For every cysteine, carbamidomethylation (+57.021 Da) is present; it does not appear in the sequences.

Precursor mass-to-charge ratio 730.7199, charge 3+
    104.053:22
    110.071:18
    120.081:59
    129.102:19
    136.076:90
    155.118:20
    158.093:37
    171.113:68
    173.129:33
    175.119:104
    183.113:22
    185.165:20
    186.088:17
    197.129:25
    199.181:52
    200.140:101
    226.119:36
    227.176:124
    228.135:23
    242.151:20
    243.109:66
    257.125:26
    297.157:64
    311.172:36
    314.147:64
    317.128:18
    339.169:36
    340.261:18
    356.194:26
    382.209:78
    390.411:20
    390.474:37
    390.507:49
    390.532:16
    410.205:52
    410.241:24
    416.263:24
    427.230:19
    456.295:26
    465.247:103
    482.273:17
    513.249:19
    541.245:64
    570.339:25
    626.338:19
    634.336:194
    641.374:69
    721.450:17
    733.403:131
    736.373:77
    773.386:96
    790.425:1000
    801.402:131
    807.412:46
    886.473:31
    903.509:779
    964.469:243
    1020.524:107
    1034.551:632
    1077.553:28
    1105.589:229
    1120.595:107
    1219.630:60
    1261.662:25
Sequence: NIPQALYEALIYCANPAIR, 0.98
Modified residues: only the fixed ones | Intensity explained: 15% | Bond coverage: 8 of 18 | Neutral mass: 2189.138 Da
Annotation:
| m/z | ion |
|---|---|
| 964.469 | y8 |
| 801.402 | y7 |
| 175.119 | y1 |
| 200.140 | a2 |
| 136.076 | Y immonium |
| 641.374 | y6 |
| 158.093 | y1-NH3 |
| 1077.553 | y9 |
| 456.295 | y4 |
| 570.339 | y5 |
| 228.135 | b2 |
Apparently also in the isolation window: LGANAMLGVSMAVAR (2+), giving b2 171.113, b3 242.151, b4 356.194, y4 416.263, b5 427.230, y6 634.336, y7 733.403, y8 790.425, y9 903.509, y10 1034.551, y11 1105.589, y12 1219.630

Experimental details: Sample details: organism: Treponema phagedenis; material: cell pellet. Protease for the digest: trypsin. The instrument in this experiment was Q Exactive.